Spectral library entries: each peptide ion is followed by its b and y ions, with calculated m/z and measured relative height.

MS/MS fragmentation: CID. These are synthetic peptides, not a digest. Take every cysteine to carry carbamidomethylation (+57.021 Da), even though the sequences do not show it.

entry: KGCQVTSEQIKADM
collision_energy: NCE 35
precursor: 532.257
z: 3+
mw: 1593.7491
mz: [150.058, 173.581, 186.124, 265.085, 287.144, 289.154, 336.122, 337.668, 346.154, 353.184, 381.184, 417.705, 445.705, 461.221, 464.217, 474.213, 509.735, 511.745, 561.279, 566.277, 573.281, 577.301, 625.308, 630.324, 665.843, 674.329, 705.324, 705.360, 723.356, 733.834, 761.361, 834.403, 890.404, 921.435, 1018.462, 1022.482, 1121.551, 1131.546]
rel: [1, 1, 1, 4, 2, 1, 3, 10, 2, 6, 1, 5, 16, 8, 22, 4, 31, 13, 1, 17, 9, 27, 1, 10, 19, 11, 23, 23, 100, 2, 7, 3, 4, 5, 3, 1, 1, 1]
ann: ["y1", "b3^2", "b2", "y2", "b5^2", "y5^2", "y3", "b6^2", "b3", "y6^2", "b7^2", "y7^2", "b8^2", "y8^2", "y4", "b4", "b9^2", "y9^2", "y10^2", "b10^2", "b5", "y5", "y11^2", "b11^2", "b12^2", "b6", "y12^2", "y6", "b13^2", "y13^2", "b7", "y7", "b8", "y8", "b9", "y9", "y10", "b10"]

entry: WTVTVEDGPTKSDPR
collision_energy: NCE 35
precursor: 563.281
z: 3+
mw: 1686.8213
mz: [175.119, 194.103, 272.172, 288.134, 352.190, 387.199, 387.203, 400.717, 429.227, 474.231, 486.741, 488.250, 551.262, 587.319, 600.796, 602.326, 607.806, 651.320, 651.322, 700.854, 703.373, 708.836, 716.361, 751.378, 757.362, 831.388, 857.448, 888.410, 972.474, 985.463, 1086.510, 1214.605, 1301.633, 1301.637]
rel: [2, 1, 46, 4, 1, 1, 1, 1, 2, 1, 2, 1, 11, 2, 2, 1, 1, 14, 14, 40, 1, 100, 1, 6, 1, 2, 1, 1, 1, 1, 1, 1, 1, 1]
ann: ["y1", "y3^2", "y2", "b2", "y6^2", "y3", "b3", "y7^2", "y8^2", "y4", "y9^2", "b4", "y10^2", "b5", "y11^2", "y5", "b11^2", "y12^2", "b12^2", "y13^2", "y6", "b13^2", "b6", "y14^2", "b14^2", "b7", "y8", "b8", "y9", "b9", "b10", "b11", "y12", "b12"]

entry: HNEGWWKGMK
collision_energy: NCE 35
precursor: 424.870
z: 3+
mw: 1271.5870
mz: [126.558, 147.113, 168.091, 191.079, 232.138, 252.109, 278.153, 312.630, 325.178, 335.175, 381.152, 405.670, 438.173, 446.729, 463.270, 469.717, 498.228, 511.250, 563.748, 568.271, 624.253, 649.349, 810.332, 835.428, 892.450, 938.427, 995.448, 1021.492]
rel: [1, 47, 2, 1, 7, 31, 11, 25, 38, 96, 46, 35, 53, 65, 65, 7, 66, 31, 83, 100, 84, 89, 59, 4, 9, 3, 1, 1]
ann: ["b2^2", "y1", "y3^2", "b3^2", "y4^2", "b2", "y2", "b5^2", "y5^2", "y3", "b3", "b6^2", "b4", "y7^2", "y4", "b7^2", "b8^2", "y8^2", "b9^2", "y9^2", "b5", "y5", "b6", "y6", "y7", "b7", "b8", "y8"]

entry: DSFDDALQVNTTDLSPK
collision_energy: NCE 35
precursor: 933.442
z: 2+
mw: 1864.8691
mz: [331.198, 350.135, 438.227, 444.282, 465.162, 551.791, 559.309, 580.189, 608.333, 643.851, 651.226, 660.356, 701.365, 758.878, 761.404, 764.310, 832.412, 875.447, 892.368, 974.515, 991.437, 1102.574, 1105.480, 1206.527, 1215.658, 1286.695, 1307.575, 1401.722, 1422.602, 1516.749, 1535.686, 1622.718, 1719.771]
rel: [17, 1, 1, 3, 2, 1, 10, 3, 1, 1, 14, 9, 1, 2, 14, 39, 5, 100, 31, 76, 57, 81, 7, 6, 36, 10, 6, 7, 5, 3, 36, 24, 1]
ann: ["y3", "b3", "y8^2", "y4", "b4", "y10^2", "y5", "b5", "y11^2", "y12^2", "b6", "y6", "y13^2", "y14^2", "y7", "b7", "y15^2", "y8", "b8", "y9", "b9", "y10", "b10", "b11", "y11", "y12", "b12", "y13", "b13", "y14", "b14", "b15", "b16"]

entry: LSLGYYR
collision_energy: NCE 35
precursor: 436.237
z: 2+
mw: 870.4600
mz: [175.119, 201.123, 314.207, 336.179, 338.182, 371.229, 379.695, 501.246, 534.292, 558.267, 671.351, 697.356, 758.383]
rel: [1, 33, 3, 27, 8, 5, 1, 12, 3, 65, 100, 1, 17]
ann: ["y1", "b2", "b3", "y5^2", "y2", "b4", "y6^2", "y3", "b5", "y4", "y5", "b6", "y6"]

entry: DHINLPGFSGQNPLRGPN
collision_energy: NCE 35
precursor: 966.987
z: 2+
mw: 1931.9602
mz: [287.135, 366.177, 443.236, 480.220, 491.243, 519.754, 520.268, 556.320, 583.783, 593.304, 622.313, 640.805, 653.373, 670.839, 689.331, 690.357, 727.381, 747.378, 767.416, 784.402, 823.924, 840.944, 852.434, 894.447, 895.474, 900.961, 909.474, 952.496, 981.479, 1038.500, 1039.528, 1166.559, 1186.596, 1243.618, 1280.602, 1340.671, 1377.655, 1453.755, 1490.739, 1567.798, 1646.840, 1680.882, 1703.861, 1800.914]
rel: [1, 11, 2, 17, 1, 1, 1, 1, 1, 40, 1, 1, 11, 5, 1, 2, 2, 2, 5, 1, 21, 3, 9, 7, 4, 13, 15, 7, 2, 1, 11, 5, 3, 4, 9, 100, 1, 10, 2, 15, 2, 4, 1, 1]
ann: ["y3", "b3", "y4", "b4", "b9^2", "b10^2", "y10^2", "y5", "b11^2", "b5", "y12^2", "b12^2", "y6", "y13^2", "b13^2", "b6", "y14^2", "b7", "y7", "y15^2", "b15^2", "y16^2", "b16^2", "b8", "y8", "b17^2", "y17^2", "y9", "b9", "b10", "y10", "b11", "y11", "y12", "b12", "y13", "b13", "y14", "b14", "y15", "b15", "y16", "b16", "b17"]

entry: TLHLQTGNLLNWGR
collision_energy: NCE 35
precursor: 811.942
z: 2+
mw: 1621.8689
mz: [232.140, 352.198, 376.208, 418.220, 433.230, 465.251, 465.282, 532.263, 546.314, 579.804, 593.341, 603.336, 636.346, 645.347, 694.388, 696.375, 704.876, 751.410, 758.431, 761.418, 865.453, 872.474, 929.495, 978.537, 1030.543, 1091.621, 1158.601, 1205.664, 1271.686, 1391.743, 1408.744, 1448.765]
rel: [1, 16, 1, 6, 1, 9, 9, 14, 1, 1, 10, 8, 1, 10, 8, 17, 100, 3, 5, 2, 3, 7, 25, 8, 38, 10, 44, 6, 29, 5, 2, 2]
ann: ["y2", "b3", "b7^2", "y3", "b8^2", "y8^2", "b4", "y4", "b10^2", "y10^2", "b5", "b11^2", "y11^2", "y5", "b6", "b12^2", "y12^2", "b7", "y6", "y13^2", "b8", "y7", "y8", "b9", "y9", "b10", "y10", "b11", "y11", "b12", "y12", "b13"]

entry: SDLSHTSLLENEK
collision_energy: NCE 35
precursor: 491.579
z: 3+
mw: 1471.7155
mz: [147.113, 203.066, 260.124, 276.155, 316.666, 321.148, 364.664, 373.208, 390.198, 403.182, 416.724, 421.206, 467.248, 477.748, 519.241, 535.777, 540.241, 542.269, 579.293, 599.291, 632.325, 635.836, 641.289, 663.812, 693.349, 728.321, 745.409, 832.441, 841.405, 933.489, 954.489, 1083.532]
rel: [1, 12, 1, 1, 10, 1, 4, 5, 5, 4, 1, 13, 2, 15, 19, 2, 1, 2, 25, 1, 21, 100, 1, 1, 8, 4, 4, 1, 6, 1, 1, 1]
ann: ["y1", "b2", "y4^2", "y2", "y5^2", "b6^2", "b7^2", "y6^2", "y3", "b4", "y7^2", "b8^2", "y8^2", "b9^2", "y4", "y9^2", "b5", "b10^2", "y10^2", "b11^2", "y5", "y11^2", "b6", "b12^2", "y12^2", "b7", "y6", "y7", "b8", "y8", "b9", "b10"]

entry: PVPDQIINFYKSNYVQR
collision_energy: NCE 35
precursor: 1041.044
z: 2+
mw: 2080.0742
mz: [294.181, 303.178, 402.246, 409.208, 529.275, 537.267, 565.309, 650.351, 658.356, 659.831, 679.352, 716.373, 763.435, 766.384, 772.915, 877.478, 889.959, 894.457, 894.479, 942.984, 953.989, 992.518, 1024.546, 1057.542, 1187.609, 1204.611, 1315.704, 1318.654, 1402.737, 1431.738, 1516.779, 1544.822, 1672.881, 1679.843, 1778.911, 1787.907, 1884.960, 1906.970, 1984.029]
rel: [1, 1, 2, 2, 1, 2, 3, 5, 1, 1, 6, 2, 4, 27, 2, 3, 1, 18, 18, 100, 1, 10, 5, 20, 4, 15, 4, 30, 1, 22, 1, 5, 3, 1, 1, 1, 3, 1, 1]
ann: ["b3", "y2", "y3", "b4", "y8^2", "b5", "y4", "b6", "b11^2", "y10^2", "y5", "y11^2", "b7", "y6", "y12^2", "b8", "b15^2", "y14^2", "y7", "y15^2", "b16^2", "y16^2", "b9", "y8", "b10", "y9", "b11", "y10", "b12", "y11", "b13", "y12", "y13", "b14", "b15", "y14", "y15", "b16", "y16"]

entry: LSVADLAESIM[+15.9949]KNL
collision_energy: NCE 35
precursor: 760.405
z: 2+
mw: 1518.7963
mz: [246.145, 300.192, 371.229, 374.240, 461.239, 486.256, 517.781, 521.275, 575.295, 599.340, 610.813, 634.359, 637.837, 660.347, 670.377, 703.863, 721.391, 799.420, 850.434, 886.452, 921.471, 999.536, 1034.555, 1146.571, 1149.582, 1220.619, 1274.666, 1319.688, 1388.709, 1406.720]
rel: [11, 7, 14, 24, 2, 24, 1, 30, 2, 36, 4, 19, 100, 9, 33, 33, 68, 60, 48, 22, 37, 18, 23, 65, 20, 14, 57, 3, 7, 1]
ann: ["y2", "b3", "b4", "y3", "y8^2", "b5", "y9^2", "y4", "y10^2", "b6", "y11^2", "y5", "b12^2", "y12^2", "b7", "y13^2", "y6", "b8", "y7", "b9", "y8", "b10", "y9", "b11", "y10", "y11", "b12", "y12", "b13", "y13"]